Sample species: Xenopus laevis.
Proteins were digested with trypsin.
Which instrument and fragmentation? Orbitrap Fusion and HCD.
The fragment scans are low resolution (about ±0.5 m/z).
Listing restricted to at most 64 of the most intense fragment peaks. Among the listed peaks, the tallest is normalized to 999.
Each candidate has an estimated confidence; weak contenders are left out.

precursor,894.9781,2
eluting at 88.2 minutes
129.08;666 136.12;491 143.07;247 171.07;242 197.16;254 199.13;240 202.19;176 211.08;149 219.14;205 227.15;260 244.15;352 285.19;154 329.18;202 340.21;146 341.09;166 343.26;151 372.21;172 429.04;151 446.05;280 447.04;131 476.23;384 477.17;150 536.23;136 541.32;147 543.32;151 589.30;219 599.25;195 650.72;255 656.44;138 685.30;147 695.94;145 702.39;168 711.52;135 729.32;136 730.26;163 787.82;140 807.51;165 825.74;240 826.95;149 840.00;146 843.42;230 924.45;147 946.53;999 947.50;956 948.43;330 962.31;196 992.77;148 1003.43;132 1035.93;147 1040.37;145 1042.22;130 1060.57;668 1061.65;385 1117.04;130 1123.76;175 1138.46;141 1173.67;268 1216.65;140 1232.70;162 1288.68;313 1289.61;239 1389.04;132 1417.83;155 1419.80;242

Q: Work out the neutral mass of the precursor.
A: Neutral mass = 2 × (m/z − 1.00728) = 1787.942 Da.

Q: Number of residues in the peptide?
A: Residues: 16.

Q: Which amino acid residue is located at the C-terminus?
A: Arginine (R).

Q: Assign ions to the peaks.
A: [(143.07, "a2"), (171.07, "b2"), (285.19, "b3"), (372.21, "b4 or y3-NH3"), (476.23, "y4"), (477.17, "y4 isotope"), (589.30, "y5"), (599.25, "b6-NH3"), (702.39, "y6"), (729.32, "b7"), (843.42, "b8"), (946.53, "y8"), (1060.57, "y9"), (1061.65, "y9 isotope"), (1173.67, "y10"), (1288.68, "y11"), (1289.61, "y11 isotope"), (1417.83, "y12")]

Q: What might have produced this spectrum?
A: AVNSEDLNPFLISTLR
How sure: secure

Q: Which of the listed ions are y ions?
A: y4, y5, y6, y8, y9, y10, y11 and y12.

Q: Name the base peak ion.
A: The peak at m/z 946.53 comes from y8, that is, the last 8 residues (PFLISTLR), charge 1+.